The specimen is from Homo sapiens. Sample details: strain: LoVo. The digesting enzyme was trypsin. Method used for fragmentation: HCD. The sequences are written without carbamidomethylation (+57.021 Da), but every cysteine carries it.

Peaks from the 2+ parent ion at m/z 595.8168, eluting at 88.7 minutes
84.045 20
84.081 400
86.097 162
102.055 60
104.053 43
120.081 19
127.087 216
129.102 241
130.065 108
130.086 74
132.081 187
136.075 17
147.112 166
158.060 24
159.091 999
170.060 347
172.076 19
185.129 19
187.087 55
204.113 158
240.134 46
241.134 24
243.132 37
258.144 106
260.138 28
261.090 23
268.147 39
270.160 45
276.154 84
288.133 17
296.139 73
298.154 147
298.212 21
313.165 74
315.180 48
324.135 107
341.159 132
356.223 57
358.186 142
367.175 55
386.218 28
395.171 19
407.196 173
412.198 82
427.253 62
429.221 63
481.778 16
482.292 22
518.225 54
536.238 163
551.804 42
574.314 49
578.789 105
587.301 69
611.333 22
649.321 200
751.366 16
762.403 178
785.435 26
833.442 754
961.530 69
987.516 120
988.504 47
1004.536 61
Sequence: [Carbamyl]-WKALIEMEK (medium); WK[Carbamyl]ALIEMEK (very low)
Same sequence; the site is what is uncertain.
Protein: Non-POU domain-containing octamer-binding protein (NONO, Q15233)
Location: 271-279
Neutral mass: 1189.619 Da
Assigned peaks, assuming the first: 84.045 imm E-H2O; 84.081 imm K-NH3; 86.097 imm L/I; 102.055 imm E; 104.053 imm M; 129.102 y1-H2O; 130.086 y1-NH3; 147.112 y1; 159.091 imm W; 185.129 int AL; 243.132 int IE; 258.144 y2-H2O; 261.090 int EM; 276.154 y2; 298.212 int ALI; 341.159 b2-NH3; 358.186 b2; 407.196 y3; 412.198 b3-NH3; 427.253 int ALIE; 429.221 b3; 518.225 y4-H2O; 536.238 y4; 587.301 precursor-NH3++; 649.321 y5; 762.403 y6; 833.442 y7; 961.530 y8